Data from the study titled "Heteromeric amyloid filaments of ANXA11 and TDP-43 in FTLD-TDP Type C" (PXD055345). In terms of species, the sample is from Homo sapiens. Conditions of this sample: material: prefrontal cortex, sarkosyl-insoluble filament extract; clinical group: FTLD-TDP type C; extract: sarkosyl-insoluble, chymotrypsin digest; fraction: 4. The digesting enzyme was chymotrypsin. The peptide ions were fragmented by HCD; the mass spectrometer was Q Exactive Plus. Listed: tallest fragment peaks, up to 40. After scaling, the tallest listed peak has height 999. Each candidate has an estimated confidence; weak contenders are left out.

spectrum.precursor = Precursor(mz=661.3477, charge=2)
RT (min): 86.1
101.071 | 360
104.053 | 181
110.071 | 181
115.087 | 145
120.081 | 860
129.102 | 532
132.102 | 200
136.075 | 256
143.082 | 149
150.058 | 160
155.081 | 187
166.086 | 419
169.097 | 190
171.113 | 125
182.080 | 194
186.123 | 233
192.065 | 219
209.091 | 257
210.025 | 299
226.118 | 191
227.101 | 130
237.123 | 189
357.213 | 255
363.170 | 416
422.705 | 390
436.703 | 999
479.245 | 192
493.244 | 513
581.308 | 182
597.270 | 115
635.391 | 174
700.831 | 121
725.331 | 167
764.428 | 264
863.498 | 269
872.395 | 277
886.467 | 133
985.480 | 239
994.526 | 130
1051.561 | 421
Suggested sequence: AAQGMVETRVFL, 0.99
Mods: none
Calculated mass: 1320.6860 Da
Intensity explained: 29%
Cleavages seen: 6 of 11
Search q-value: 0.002
From protein: Guanine nucleotide-binding protein subunit alpha-13 (GNA13, Q14344)
Location: 132-143
Species: Homo sapiens
Observed mass: 1320.681 Da
Termini: one end was not made by the enzyme
Order not shown by the fragments: G4-M5, T8-F11
Annotation: 101.071: imm. Q, 104.053: imm. M, 115.087: a2, 120.081: imm. F, 132.102: y1, 143.082: b2, 581.308: y10-H2O++, 635.391: y5, 764.428: y6, 863.498: y7, 1051.561: y9